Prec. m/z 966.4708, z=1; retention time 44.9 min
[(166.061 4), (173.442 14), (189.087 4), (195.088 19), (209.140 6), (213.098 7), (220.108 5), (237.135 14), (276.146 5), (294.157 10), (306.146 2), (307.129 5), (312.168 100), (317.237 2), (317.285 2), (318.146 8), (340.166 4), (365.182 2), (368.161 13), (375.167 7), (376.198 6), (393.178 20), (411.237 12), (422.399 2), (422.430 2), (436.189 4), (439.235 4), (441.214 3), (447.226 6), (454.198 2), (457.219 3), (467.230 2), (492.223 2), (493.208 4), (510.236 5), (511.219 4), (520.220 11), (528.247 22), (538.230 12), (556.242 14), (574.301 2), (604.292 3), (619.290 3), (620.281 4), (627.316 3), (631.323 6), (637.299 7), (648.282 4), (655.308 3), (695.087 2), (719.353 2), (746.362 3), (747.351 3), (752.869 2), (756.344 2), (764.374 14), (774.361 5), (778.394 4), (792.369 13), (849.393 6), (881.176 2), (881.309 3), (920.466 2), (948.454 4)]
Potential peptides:
1. STFGYVHGV (99%)
Elemental formula: C45H63N11O13
Calculated mass: 965.4607 Da
Precursor mass error: +2.9 ppm
Share of listed intensity explained: 69%
Cleavages seen: 7 of 8
From protein: V-type proton ATPase catalytic subunit A (ATP6V1A, P38606)
Taxon: Homo sapiens
Neutral mass: 965.464 Da
Peak labels: y3 at 312.168 | a5 at 528.247 | b4 at 393.178 | internal-HG at 195.088 | internal-VH at 237.135 | a7 at 764.374 | b5 at 556.242 | internal-FGY at 368.161 | b7 at 792.369 | b5-H2O at 538.230 | y4 at 411.237 | y3-H2O at 294.157 | b4-H2O at 375.167 | b6-H2O at 637.299 | y6 at 631.323 | b8 at 849.393 | internal-VH-CO at 209.140 | b7-H2O at 774.361 | prec-H2O at 948.454 | y7 at 778.394 | b2 at 189.087 | internal-GYVH at 457.219 | b6 at 655.308 | a6 at 627.316 | y5 at 574.301 | internal-FGYV at 467.230 | a4 at 365.182 | internal-TFG at 306.146

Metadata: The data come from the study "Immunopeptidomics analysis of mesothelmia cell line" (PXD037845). The material is from Homo sapiens. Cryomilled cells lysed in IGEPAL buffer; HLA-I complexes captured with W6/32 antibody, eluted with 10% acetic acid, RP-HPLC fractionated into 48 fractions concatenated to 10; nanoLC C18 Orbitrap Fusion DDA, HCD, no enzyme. Was there a digestion step? No, the peptides were measured without protease treatment. Which instrument? Orbitrap Fusion.